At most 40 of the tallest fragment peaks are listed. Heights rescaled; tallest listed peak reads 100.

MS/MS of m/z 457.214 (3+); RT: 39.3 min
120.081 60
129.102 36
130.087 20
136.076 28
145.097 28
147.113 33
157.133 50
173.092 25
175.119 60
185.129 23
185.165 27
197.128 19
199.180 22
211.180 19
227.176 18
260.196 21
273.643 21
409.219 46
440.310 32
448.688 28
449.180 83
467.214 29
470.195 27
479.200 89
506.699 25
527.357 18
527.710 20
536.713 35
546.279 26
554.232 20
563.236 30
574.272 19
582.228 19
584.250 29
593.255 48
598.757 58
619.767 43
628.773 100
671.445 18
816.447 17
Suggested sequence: LALDMEIHAYR with a calcium ion in place of two protons (+37.947 Da) (unlocalised)
Confidence in the match: highly likely, 90%
Not ruled out: none
Peaks accounted for: Y immonium at 136.076 | a2 at 157.133 | y1 at 175.119 | b2 at 185.129 | y4 2+ at 273.643 | y3 at 409.219 | y7-H2O 2+ at 470.195 | y7 2+ at 479.200 | y8-H2O 2+ at 527.710 | y8 2+ at 536.713 | y4 at 546.279 | y9-H2O 2+ at 584.250 | y9 2+ at 593.255 | y10-H2O 2+ at 619.767 | y10 2+ at 628.773

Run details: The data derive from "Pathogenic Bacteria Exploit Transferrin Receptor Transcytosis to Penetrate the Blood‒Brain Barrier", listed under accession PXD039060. The biological material was derived from Homo sapiens. Sample conditions: strain: HBMEC (human brain microvascular endothelial cells). Proteolysis was carried out with trypsin. Mass spectrometer: Q Exactive HF. Fragmentation method: HCD.